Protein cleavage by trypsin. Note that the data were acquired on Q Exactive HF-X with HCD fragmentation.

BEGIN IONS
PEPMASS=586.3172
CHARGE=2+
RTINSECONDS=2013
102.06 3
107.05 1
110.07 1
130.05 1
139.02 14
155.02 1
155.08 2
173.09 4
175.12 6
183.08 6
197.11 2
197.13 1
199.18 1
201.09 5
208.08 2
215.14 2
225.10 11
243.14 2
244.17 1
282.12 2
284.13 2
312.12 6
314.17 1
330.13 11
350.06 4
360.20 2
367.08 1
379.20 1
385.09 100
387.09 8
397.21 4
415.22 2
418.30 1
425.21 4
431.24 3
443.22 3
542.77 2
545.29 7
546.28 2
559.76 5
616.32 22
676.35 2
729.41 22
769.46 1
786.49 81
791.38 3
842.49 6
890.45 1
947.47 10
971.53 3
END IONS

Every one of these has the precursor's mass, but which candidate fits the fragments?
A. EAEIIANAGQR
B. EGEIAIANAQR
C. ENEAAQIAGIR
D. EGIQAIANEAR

A. Matched b and y ions by option: 11 for A, 1 for B, 1 for C and 1 for D.

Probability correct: 99%
Fragment ions:
175.12 y1
360.20 y3
431.24 y4
545.29 y5
616.32 y6
729.41 y7
842.49 y8
971.53 y9
201.09 b2
330.13 b3
443.22 b4
183.08 b2-H2O
312.12 b3-H2O
425.21 b4-H2O
102.06 a1
173.09 a2
415.22 a4
314.17 int AEI
Another precursor seems to contribute: SHGVDMVVGDR, 2+, precursor 586.29. Ions: b2 225.10, b3 282.12, y6 676.35, y7 791.38, y8 890.45, y9 947.47